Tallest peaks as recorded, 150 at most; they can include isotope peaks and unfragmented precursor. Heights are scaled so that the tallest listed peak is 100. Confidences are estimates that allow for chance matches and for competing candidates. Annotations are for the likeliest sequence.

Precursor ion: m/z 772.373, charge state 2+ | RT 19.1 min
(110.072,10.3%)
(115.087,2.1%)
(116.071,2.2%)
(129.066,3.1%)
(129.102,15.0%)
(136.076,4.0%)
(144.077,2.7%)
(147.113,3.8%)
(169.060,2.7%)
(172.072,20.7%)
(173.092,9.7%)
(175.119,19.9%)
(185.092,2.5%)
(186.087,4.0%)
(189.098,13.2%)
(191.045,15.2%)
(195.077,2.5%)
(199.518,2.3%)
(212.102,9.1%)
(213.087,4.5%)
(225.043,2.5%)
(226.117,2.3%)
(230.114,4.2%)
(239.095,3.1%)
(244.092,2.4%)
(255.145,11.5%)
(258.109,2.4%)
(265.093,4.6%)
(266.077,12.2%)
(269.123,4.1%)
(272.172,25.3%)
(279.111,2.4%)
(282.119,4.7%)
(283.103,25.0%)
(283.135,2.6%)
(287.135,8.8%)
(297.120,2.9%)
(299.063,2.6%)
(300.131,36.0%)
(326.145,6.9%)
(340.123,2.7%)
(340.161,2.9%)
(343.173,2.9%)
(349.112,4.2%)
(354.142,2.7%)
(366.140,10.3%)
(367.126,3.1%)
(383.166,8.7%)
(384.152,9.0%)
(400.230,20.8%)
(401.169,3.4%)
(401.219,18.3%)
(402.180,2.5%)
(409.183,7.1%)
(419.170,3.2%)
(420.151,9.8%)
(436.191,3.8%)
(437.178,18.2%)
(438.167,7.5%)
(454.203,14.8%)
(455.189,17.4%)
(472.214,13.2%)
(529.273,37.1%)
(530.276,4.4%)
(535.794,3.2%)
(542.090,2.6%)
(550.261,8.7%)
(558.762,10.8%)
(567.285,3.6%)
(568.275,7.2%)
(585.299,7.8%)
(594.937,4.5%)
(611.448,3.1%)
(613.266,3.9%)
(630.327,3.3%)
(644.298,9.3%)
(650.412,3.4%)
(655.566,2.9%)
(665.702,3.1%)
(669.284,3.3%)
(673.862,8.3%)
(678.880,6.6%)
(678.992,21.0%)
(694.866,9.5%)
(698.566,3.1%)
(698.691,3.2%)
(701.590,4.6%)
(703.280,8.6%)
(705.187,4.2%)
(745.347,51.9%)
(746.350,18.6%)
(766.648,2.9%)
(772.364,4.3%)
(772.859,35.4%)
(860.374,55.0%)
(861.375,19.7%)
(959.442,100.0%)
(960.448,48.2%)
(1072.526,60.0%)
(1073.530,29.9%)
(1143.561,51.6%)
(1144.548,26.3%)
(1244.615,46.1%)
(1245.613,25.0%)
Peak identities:
ion	m/z
a2	144.077
b2	172.072
internal TA	173.092
y1	175.119
internal GQ	186.087
internal QT-18	212.102
internal QP	226.117
internal QT	230.114
y2-17	255.145
internal EQ	258.109
internal GQT-18	269.123
y2	272.172
b3-18	282.119
b3-17	283.103
internal GQT	287.135
b3	300.131
b4-18	383.166
b4-17	384.152
y3	400.230
b5-18	454.203
b5-17	455.189
b5	472.214
y4	529.273
y4 M+1	530.276
b6-18	567.285
b6-17	568.275
b6	585.299
y5	644.298
y6	745.347
y6 M+1	746.350
y7	860.374
y7 M+1	861.375
y8	959.442
y8 M+1	960.448
y9	1072.526
y9 M+1	1073.530
y10	1143.561
y11	1244.615
y11 M+1	1245.613
Suggested sequence: NGQTAIVDTDEQPR
Probability correct: 99%
Alternatives: none
Modifications: none
Theoretical neutral mass: 1542.7274 Da
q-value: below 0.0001
Neutral mass: 1542.731 Da
Order not fixed by the main ion series: N1-G2

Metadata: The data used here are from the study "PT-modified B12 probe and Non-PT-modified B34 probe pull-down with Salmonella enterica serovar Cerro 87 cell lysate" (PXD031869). Sampled organism(s): Salmonella enterica subsp. enterica serovar Cerro. Experimental condition: strain: Cerro 87; material: cell lysate pull-down; medium: LB; treatment: PT-modified DNA probe B12 pull-down. Digested with trypsin. The peptides were measured on Q Exactive.